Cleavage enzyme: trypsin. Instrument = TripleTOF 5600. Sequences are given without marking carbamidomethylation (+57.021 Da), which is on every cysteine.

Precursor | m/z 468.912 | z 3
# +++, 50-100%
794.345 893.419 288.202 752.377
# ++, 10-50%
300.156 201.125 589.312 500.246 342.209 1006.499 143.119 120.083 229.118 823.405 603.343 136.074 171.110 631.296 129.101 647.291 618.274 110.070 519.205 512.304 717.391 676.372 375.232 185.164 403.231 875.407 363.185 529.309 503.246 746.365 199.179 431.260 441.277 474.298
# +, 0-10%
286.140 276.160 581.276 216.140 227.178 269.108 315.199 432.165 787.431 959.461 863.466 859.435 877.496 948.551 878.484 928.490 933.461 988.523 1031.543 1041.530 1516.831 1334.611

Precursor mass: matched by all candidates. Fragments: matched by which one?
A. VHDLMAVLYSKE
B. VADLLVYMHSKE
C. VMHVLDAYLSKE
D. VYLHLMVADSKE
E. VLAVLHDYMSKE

Answer: B, VADLLVYMHSKE. b and y ions matched in the spectrum: 2 for A, 10 for B, 2 for C, 2 for D and 2 for E.

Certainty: 0.99
Identified fragments: y2 at 276.160 | y3 at 363.185 | y4 at 500.246 | y5 at 631.296 | y6 at 794.345 | y7 at 893.419 | y8 at 1006.499 | b2 at 171.110 | b3 at 286.140 | b5 at 512.304 | y7-H2O at 875.407 | a2 at 143.119 | internal ADL at 300.156 | internal YMHS at 519.205 | imm(H) at 110.070 | imm(Y) at 136.074